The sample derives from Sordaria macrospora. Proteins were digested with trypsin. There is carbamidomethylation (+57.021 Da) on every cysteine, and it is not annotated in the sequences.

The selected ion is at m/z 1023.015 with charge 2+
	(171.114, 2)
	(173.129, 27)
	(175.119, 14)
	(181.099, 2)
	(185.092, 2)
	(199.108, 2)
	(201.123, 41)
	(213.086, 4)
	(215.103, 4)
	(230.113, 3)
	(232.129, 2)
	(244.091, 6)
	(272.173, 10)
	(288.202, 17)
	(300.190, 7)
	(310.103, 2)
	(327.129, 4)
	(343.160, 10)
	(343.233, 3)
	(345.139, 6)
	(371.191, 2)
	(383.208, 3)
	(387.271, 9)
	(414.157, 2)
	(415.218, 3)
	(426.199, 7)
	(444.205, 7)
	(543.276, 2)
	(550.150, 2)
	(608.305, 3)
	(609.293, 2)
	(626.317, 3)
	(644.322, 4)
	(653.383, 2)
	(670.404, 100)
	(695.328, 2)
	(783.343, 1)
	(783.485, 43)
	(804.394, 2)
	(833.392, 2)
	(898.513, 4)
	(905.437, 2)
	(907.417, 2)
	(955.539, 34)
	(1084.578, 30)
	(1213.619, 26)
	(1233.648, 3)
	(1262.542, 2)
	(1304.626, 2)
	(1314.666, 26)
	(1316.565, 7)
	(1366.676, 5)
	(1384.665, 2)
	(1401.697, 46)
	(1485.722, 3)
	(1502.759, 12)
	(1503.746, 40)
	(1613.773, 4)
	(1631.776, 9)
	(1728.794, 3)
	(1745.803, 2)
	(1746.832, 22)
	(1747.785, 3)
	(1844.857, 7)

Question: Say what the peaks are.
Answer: 175.119 (y1); 288.202 (y2); 387.271 (y3); 670.404 (y5); 783.485 (y6); 898.513 (y7); 955.539 (y8); 1084.578 (y9); 1213.619 (y10); 1314.666 (y11); 1401.697 (y12); 1502.759 (y13); 201.123 (b2); 300.190 (b3); 415.218 (b4); 543.276 (b5); 644.322 (b6); 1262.542 (b12); 1384.665 (y12-NH3); 1485.722 (y13-NH3); 1613.773 (y14-NH3); 1728.794 (y15-NH3); 626.317 (b6-H2O); 173.129 (a2); 215.103 (int VD); 230.113 (int QT); 244.091 (int DQ); 327.129 (int DQT-H2O); 343.160 (int VDQ); 345.139 (int DQT); 383.208 (int PWV); 444.205 (int VDQT)

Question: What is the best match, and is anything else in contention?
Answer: TVVDQTSTEEGDIPWVIR 99%

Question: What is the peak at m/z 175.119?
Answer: The peak at m/z 175.119 comes from y1, that is, the last residue (R), charge 1+.

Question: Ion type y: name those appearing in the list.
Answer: y1, y2, y3, y5, y6, y7, y8, y9, y10, y11, y12 and y13.

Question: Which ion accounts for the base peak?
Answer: The ion at m/z 670.404 is y5, corresponding to the last 5 residues (PWVIR), charge 1+.